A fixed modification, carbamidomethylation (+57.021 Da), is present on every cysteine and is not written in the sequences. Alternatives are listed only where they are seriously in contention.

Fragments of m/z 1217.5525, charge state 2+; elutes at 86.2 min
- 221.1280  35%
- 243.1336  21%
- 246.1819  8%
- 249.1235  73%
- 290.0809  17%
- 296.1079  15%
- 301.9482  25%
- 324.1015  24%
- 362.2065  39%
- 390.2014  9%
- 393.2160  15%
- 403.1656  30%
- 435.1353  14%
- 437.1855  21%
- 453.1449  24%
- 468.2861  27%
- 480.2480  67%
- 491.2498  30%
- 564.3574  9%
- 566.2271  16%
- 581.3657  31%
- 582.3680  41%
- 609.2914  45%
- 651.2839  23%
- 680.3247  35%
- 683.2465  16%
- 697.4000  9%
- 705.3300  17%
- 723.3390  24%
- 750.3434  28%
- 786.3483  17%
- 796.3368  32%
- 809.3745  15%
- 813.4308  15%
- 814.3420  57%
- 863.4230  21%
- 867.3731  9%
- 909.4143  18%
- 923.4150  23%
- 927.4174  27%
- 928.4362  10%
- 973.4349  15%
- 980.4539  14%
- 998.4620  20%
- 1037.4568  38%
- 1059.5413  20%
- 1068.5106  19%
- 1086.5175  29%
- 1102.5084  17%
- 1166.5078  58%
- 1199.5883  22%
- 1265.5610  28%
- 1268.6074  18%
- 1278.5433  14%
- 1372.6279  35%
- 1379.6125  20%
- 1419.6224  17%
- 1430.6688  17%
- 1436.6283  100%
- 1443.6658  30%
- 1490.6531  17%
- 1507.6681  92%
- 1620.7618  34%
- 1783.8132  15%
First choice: TFIECYIAGNVENNEAESM[Oxidation]VK
Certainty: near certain
Chemical formula: C103H160N26O38S2
Monoisotopic mass: 2433.0828 Da
Mass error: +3.1 ppm
Share of listed intensity explained: 75%
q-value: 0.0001
Stretches of unproven order: T1-F2, V20-K21
What each peak is:
ion	m/z
y2 +VK	246.1819
y3 +M[Oxidation]	393.2160
y4 +S	480.2480
y5 +E	609.2914
y6 +A	680.3247
y7 +E	809.3745
y8 +N	923.4150
y9 +N	1037.4568
y10 +E	1166.5078
y11 +V	1265.5610
y12 +N	1379.6125
y13 +G	1436.6283
y14 +A	1507.6681
y15 +I	1620.7618
y16 +Y	1783.8132
b2 +TF	249.1235
b3 +I	362.2065
b4 +E	491.2498
b5 +C	651.2839
b6 +Y	814.3420
b7 +I	927.4174
b8 +A	998.4620
b11 +GNV	1268.6074
y13-CH4SO	1372.6279
y13-NH3	1419.6224
y14-CH4SO	1443.6658
y14-NH3	1490.6531
b6-H2O	796.3368
b7-H2O	909.4143
b8-H2O	980.4539
a2	221.1280
a6	786.3483
internal-IE	243.1336
internal-EC	290.0809
internal-CY-CO	296.1079
internal-CY	324.1015
internal-FIE	390.2014
internal-IEC	403.1656
internal-ECY-H2O	435.1353
internal-CYI	437.1855
internal-ECY	453.1449
internal-IECY	566.2271

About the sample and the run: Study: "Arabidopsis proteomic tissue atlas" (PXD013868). Species: Arabidopsis thaliana. Recorded for this sample: strain: Columbia-0; genotype: wild type. The proteins underwent trypsin digestion. Data were collected with HCD fragmentation on Q Exactive HF.